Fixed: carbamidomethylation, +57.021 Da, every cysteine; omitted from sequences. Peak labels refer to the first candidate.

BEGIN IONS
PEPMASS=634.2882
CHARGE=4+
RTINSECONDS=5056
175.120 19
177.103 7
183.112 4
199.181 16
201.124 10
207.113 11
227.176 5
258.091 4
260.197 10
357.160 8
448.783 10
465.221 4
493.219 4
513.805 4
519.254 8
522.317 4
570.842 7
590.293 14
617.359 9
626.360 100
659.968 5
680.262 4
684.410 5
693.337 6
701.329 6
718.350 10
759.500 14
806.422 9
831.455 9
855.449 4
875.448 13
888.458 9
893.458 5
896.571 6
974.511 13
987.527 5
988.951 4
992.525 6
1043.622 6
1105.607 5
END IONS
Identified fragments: none made
Match: no reliable match
Measured neutral mass: 2533.124 Da

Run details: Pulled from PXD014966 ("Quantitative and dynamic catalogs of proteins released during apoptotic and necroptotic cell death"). Derived from Homo sapiens. Conditions of this sample: time: 7 h; method: label-free. Proteins were subjected to digestion with trypsin. Fragmentation by HCD.